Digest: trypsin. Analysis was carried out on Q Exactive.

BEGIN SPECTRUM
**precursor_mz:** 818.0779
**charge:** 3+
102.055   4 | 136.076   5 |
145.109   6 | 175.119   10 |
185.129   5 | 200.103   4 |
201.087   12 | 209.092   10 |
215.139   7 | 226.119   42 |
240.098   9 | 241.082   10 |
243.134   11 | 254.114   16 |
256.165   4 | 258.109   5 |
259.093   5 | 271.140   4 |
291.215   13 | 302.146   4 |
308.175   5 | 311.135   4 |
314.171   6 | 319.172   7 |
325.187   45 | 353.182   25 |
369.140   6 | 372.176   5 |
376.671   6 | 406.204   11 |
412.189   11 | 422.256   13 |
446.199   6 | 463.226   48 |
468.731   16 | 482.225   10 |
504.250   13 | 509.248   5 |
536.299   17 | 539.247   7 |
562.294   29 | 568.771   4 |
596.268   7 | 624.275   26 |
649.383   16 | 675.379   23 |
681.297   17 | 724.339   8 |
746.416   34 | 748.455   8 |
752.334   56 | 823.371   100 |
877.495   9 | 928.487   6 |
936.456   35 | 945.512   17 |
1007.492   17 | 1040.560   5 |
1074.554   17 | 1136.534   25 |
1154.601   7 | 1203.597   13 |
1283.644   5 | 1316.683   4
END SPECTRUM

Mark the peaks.
y1 +R: 175.119
y3 +GS: 319.172
y4 +S: 406.204
y5 +G: 463.226
y6 +V: 562.294
y7 +L: 675.379
y8 +A: 746.416
y10 +QA: 945.512
y11 +E: 1074.554
y12 +E: 1203.597
y13 +L: 1316.683
b1 +[iTRAQ4plex]-Y: 308.175
b3 +SN: 509.248
b4 +N[Deamidated]: 624.275
b5 +G: 681.297
b6 +A: 752.334
b7 +A: 823.371
b8 +L: 936.456
b9 +A: 1007.492
b10 +E: 1136.534
y3-17: 302.146
y5-17: 446.199
y10-17: 928.487
a6: 724.339
int AL: 185.129
int QA: 200.103
int AE: 201.087
int EL-28: 215.139
int EQ-18: 240.098
int EE-18: 241.082
int EL: 243.134
int AAL: 256.165
int EQ: 258.109
int EE: 259.093
int QAA: 271.140
int LAE: 314.171
int ELE: 372.176
Imm-E: 102.055
Imm-Y: 136.076
tag ion: 145.109

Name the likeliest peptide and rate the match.
[iTRAQ4plex]-YSNN[Deamidated]GAALAELEEQAALVGSGSR
Conf.: 98%

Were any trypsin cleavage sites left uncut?
No site was missed.

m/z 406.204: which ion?
The ion observed at m/z 406.204 is y4. It represents the last 4 residues (SGSR), charge 1+.

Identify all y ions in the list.
y1, y3, y4, y5, y6, y7, y8, y10, y11, y12 and y13.